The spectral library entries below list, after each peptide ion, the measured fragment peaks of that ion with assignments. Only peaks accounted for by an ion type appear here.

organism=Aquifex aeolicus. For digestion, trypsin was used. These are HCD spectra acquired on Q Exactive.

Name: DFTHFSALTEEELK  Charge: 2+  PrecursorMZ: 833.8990
235.108 30 a(2)
260.197 51 y(2)
263.102 25 b(2)
373.211 57 internal-SALT
501.208 57 b(4)
518.285 25 y(4)
648.280 34 b(5)
652.328 63 y(11)^2
735.311 21 b(6)
748.372 24 y(6)
824.903 25 parent-H2O^2
861.467 22 y(7)
919.429 27 b(8)
1002.482 21 b(9)-H2O
1019.525 97 y(9)
1166.592 100 y(10)
1407.607 23 b(12)
Probability: 0.99

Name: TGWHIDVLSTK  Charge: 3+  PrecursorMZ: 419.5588
159.076 25 b(2)
159.091 28 imm W
248.160 26 y(2)
328.185 19 internal-IDV
335.193 81 y(3)
366.180 16 internal-HID
381.168 49 internal-GWH
447.752 13 y(8)-H2O^2
448.276 33 y(4)
456.764 100 y(8)^2
547.348 15 y(5)
578.315 43 y(10)^2
662.375 54 y(6)
692.315 13 b(6)-H2O
710.326 22 b(6)
775.457 67 y(7)
912.514 24 y(8)
Probability: 0.99

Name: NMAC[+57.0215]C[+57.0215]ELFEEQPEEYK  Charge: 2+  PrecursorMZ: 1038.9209
218.095 21 a(2)
246.090 60 b(2)
310.175 27 y(2)
317.129 57 b(3)
450.112 29 internal-C[+57.0215]C[+57.0215]E
665.314 100 y(5)
776.343 21 y(6)-NH3
1051.455 34 y(8)
1198.520 74 y(9)
1311.613 39 y(10)
1600.684 29 y(12)
1760.688 21 y(13)
1831.747 19 y(14)
Probability: 0.99